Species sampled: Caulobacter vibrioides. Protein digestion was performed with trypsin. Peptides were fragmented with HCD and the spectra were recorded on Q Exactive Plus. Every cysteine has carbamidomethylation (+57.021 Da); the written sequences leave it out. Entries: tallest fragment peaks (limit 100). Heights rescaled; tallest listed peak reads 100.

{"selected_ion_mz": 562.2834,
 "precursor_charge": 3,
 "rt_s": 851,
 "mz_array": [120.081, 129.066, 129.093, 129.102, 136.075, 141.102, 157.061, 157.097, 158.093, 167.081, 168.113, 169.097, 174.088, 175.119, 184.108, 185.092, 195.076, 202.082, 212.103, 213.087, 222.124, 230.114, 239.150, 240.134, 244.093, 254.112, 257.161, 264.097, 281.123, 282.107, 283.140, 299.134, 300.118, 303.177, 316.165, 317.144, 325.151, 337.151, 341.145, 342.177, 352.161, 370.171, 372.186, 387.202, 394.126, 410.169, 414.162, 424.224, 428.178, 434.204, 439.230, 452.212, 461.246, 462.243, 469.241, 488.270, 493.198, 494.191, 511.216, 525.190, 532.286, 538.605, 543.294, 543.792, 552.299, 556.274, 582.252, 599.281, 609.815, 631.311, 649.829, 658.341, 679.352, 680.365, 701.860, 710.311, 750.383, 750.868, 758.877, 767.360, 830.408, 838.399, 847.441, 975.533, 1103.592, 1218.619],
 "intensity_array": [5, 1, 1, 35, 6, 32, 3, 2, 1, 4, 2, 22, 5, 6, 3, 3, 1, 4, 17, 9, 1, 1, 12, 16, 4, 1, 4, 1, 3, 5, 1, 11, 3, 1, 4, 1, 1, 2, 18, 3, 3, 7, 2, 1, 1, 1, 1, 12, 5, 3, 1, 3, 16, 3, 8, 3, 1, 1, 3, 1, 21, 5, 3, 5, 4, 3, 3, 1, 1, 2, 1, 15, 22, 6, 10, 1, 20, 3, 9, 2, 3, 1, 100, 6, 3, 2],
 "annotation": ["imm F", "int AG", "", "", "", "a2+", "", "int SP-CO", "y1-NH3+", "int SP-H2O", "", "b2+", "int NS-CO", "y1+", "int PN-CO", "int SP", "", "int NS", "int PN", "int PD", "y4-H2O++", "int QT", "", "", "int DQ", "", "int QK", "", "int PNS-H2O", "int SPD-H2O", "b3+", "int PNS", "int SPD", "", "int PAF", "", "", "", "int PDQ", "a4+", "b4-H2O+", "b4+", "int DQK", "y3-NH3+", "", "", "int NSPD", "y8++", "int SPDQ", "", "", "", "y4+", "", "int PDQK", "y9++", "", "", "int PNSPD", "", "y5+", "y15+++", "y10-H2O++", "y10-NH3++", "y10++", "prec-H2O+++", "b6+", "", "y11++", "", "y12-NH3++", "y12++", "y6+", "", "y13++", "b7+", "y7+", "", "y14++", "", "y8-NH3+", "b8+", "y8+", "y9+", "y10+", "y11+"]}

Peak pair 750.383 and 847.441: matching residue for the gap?
Difference 97.058, in line with proline (P) (residue mass 97.053).

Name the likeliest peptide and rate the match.
APNSPDQKPAFAGQTR
Probability correct: 99%